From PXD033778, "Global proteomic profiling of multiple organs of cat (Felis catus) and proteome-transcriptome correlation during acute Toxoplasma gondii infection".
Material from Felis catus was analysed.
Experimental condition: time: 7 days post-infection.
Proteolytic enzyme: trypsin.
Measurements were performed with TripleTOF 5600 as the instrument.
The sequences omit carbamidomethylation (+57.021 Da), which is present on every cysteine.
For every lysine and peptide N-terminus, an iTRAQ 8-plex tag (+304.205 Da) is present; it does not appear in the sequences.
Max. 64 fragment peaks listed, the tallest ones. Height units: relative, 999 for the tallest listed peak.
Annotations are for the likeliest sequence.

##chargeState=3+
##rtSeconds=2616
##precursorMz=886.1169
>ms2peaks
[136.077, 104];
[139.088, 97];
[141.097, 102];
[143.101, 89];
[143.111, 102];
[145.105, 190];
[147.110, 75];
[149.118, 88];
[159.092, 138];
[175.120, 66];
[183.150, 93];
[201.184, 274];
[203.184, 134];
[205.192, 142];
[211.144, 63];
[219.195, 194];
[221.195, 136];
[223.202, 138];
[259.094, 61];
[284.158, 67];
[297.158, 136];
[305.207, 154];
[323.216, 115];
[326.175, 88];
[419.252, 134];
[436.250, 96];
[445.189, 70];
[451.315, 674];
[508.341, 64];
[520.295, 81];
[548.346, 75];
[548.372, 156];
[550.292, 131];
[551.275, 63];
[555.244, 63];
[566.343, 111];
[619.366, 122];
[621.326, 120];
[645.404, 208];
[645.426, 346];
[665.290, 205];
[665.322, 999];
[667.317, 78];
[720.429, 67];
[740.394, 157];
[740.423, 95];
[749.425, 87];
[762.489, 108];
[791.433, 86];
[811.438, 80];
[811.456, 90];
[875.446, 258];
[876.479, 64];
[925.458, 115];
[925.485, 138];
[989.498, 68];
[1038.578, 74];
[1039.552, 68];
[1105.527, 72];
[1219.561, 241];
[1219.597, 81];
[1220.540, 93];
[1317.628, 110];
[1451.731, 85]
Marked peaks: [(451.32, "y1"), (566.34, "y2"), (740.39, "y4"), (811.44, "y5"), (925.49, "y6"), (1038.58, "y7"), (419.25, "b1"), (550.29, "b2"), (665.32, "b3"), (875.45, "b5"), (989.50, "b6"), (1317.63, "b9")]
Hits:
1. NMDPLNDNVTSLLNASSDK - 0.90
Elemental formula: C97[13C]14H186N30[15N]2O40S; Calculated monoisotopic mass: 2655.3635 Da; Mass error: -13.0 ppm; Bond coverage: 12 of 18; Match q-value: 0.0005; Protein: Myosin heavy chain 11 (MYH11, A0ABI7XLU1); Neutral mass: 2655.329 Da; Residues the ladder does not order: P4-L5, D7-V9, T10-L12